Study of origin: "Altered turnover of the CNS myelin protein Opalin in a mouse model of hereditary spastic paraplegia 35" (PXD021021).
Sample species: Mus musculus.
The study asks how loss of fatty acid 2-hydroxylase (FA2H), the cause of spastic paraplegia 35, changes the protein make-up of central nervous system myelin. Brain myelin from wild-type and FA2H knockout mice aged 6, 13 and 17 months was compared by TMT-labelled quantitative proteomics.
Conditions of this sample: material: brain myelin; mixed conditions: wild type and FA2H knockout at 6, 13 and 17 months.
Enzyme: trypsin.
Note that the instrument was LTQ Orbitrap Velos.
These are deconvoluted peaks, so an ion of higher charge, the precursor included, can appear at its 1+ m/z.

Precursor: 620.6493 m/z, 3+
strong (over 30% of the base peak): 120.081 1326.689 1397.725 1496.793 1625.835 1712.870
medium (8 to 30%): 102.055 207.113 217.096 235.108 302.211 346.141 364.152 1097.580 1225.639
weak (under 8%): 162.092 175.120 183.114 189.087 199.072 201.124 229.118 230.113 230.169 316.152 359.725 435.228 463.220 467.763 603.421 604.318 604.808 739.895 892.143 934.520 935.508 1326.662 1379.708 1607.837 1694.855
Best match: FSEVATQYSEDK(tmt)AR - firm, 99%
Modifications: a TMT 6/10/11-plex tag on K12; Molecular formula: C78[13C]4H127N20[15N]O28; Mass error: -0.2 ppm; Explained intensity: 95%; Protein match: Peptidyl-prolyl cis-trans isomerase NIMA-interacting 4 (Pin4, Q9CWW6); Position in protein: 64-77; Measured neutral mass: 1858.926 Da; Residues the ladder does not order: S9-E10, K12-A13
Explained peaks: y1 (175.120); y3 (603.421); y3^2 (302.211); y4^2 (359.725); y6 (934.520); y6^2 (467.763); y7 (1097.580); y8 (1225.639); y9 (1326.689); y10 (1397.725); y11 (1496.793); y12 (1625.835); y13 (1712.870); b2 (235.108); b3 (364.152); b4 (463.220); y8-H2O^2 (604.318); y8-NH3^2 (604.808); y10-H2O (1379.708); y11-H2O^2 (739.895); y12-H2O (1607.837); y13-H2O (1694.855); b2-H2O (217.096); b3-H2O (346.141); a2 (207.113); a4 (435.228); internal EV-CO (201.124); internal EV (229.118); internal TQ (230.113); internal SEV (316.152); Imm-E (102.055); Imm-F (120.081); cleaved tag (230.169)